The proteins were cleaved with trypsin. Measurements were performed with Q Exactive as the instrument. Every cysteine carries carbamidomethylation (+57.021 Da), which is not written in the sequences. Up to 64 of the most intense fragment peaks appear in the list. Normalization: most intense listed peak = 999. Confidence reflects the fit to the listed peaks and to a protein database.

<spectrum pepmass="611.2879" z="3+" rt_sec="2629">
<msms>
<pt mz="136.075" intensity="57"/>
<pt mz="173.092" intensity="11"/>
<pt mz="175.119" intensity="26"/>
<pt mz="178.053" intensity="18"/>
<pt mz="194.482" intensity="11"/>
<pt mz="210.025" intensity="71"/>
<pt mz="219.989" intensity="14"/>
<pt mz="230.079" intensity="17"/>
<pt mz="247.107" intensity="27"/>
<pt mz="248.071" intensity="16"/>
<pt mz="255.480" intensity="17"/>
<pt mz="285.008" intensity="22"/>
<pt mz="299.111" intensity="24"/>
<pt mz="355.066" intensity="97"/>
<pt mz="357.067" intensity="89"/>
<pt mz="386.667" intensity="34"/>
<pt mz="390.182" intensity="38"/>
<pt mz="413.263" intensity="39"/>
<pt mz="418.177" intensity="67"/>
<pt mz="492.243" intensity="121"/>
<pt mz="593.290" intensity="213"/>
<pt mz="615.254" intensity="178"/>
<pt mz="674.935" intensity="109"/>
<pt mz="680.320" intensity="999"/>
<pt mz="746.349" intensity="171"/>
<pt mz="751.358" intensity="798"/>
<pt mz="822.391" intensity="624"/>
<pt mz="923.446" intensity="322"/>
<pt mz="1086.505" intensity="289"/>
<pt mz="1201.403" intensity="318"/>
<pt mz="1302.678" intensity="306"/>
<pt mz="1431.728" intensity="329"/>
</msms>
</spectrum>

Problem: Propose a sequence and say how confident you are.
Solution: CSGIQSLYTAASTTTDR, confident, 99%

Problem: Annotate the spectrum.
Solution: 680.32: y6, 751.36: y7, 822.39: y8, 923.45: y9, 1086.51: y10, 593.29: y5, 615.25: b6-H2O, 746.35: b7, 492.24: y4, 418.18: b4, 136.08: imm. Y, 390.18: a4, 175.12: y1, 248.07: b2, 173.09: internal TA

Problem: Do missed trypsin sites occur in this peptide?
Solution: None present.

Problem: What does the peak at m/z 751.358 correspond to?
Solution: mz=751.358; ion=y7; description=the last 7 residues (ASTTTDR), charge 1+

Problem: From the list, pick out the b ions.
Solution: b2, b4 and b7.

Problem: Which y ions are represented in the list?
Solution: y1, y4, y5, y6, y7, y8, y9 and y10.